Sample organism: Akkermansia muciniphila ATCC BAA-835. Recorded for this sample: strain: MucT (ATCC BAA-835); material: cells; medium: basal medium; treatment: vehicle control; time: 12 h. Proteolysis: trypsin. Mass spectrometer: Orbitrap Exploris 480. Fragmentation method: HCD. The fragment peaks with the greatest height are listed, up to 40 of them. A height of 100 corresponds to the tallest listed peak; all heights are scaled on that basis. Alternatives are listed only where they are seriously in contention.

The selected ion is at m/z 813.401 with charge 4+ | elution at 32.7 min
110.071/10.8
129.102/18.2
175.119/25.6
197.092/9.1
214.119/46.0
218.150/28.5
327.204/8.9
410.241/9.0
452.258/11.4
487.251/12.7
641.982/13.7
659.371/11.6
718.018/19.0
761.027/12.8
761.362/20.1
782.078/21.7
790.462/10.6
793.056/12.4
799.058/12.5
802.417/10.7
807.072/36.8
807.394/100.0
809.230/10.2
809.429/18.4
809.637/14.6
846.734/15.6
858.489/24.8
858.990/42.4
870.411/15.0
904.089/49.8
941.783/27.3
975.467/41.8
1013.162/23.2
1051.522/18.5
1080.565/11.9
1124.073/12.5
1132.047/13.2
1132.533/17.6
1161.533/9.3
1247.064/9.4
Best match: VNLTITAGPERDTSFEVEEGSDFRIPGDAK, very likely, 90%
Mods: none; Elemental formula: C140H220N38O51; Matched intensity: 38%; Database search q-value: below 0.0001; From protein: Uncharacterized protein (Amuc_1099, B2UR40); Residues: 276-305; Taxon: Akkermansia muciniphila; Precursor neutral mass: 3249.575 Da; Residues whose order the peaks leave open: V1-N2, G8-D22, F23-I25, P26-D28, A29-K30
Fragment assignments:
110.071/10.8 <unassigned>
129.102/18.2 <y1-H2O>
175.119/25.6 <unassigned>
197.092/9.1 <b2-NH3>
214.119/46.0 <b2>
218.150/28.5 <y2>
327.204/8.9 <b3>
410.241/9.0 <b4-H2O>
452.258/11.4 <y8++>
487.251/12.7 <y5>
641.982/13.7 <unassigned>
659.371/11.6 <unassigned>
718.018/19.0 <unassigned>
761.027/12.8 <unassigned>
761.362/20.1 <unassigned>
782.078/21.7 <unassigned>
790.462/10.6 <unassigned>
793.056/12.4 <unassigned>
799.058/12.5 <unassigned>
802.417/10.7 <unassigned>
807.072/36.8 <unassigned>
807.394/100.0 <unassigned>
809.230/10.2 <unassigned>
809.429/18.4 <unassigned>
809.637/14.6 <unassigned>
846.734/15.6 <y23+++>
858.489/24.8 <unassigned>
858.990/42.4 <unassigned>
870.411/15.0 <y24+++>
904.089/49.8 <y25+++>
941.783/27.3 <y26+++>
975.467/41.8 <y27+++>
1013.162/23.2 <y28+++>
1051.522/18.5 <unassigned>
1080.565/11.9 <unassigned>
1124.073/12.5 <unassigned>
1132.047/13.2 <unassigned>
1132.533/17.6 <unassigned>
1161.533/9.3 <unassigned>
1247.064/9.4 <unassigned>